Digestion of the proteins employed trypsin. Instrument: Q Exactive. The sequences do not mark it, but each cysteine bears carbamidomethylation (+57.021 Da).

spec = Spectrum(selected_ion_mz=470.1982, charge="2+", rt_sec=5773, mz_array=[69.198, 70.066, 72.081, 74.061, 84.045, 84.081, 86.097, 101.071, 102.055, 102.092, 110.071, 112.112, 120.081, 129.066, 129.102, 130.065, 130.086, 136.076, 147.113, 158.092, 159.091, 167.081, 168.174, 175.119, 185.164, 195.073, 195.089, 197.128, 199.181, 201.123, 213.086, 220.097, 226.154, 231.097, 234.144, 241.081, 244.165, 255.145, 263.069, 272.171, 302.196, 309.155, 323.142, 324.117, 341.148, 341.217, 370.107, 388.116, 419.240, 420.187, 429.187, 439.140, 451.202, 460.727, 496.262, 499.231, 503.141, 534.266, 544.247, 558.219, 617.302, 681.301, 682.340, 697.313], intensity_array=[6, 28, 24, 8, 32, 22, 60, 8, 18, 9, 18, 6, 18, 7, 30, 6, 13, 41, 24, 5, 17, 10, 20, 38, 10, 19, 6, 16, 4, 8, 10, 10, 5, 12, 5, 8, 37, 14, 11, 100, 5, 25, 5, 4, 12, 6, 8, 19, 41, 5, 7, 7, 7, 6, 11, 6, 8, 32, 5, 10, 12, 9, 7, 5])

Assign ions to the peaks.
[(70.066, "immonium P"), (84.045, "immonium E-H2O"), (102.055, "a1"), (120.081, "immonium F"), (158.092, "y1-NH3"), (175.119, "y1"), (231.097, "a2"), (241.081, "b2-H2O"), (255.145, "y2-NH3"), (272.171, "y2"), (388.116, "b3-H2O"), (419.240, "y3"), (503.141, "b4-H2O"), (534.266, "y4"), (617.302, "y5-CH4SO"), (681.301, "y5")]

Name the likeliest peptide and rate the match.
EEM[Oxidation]DFPR [secure]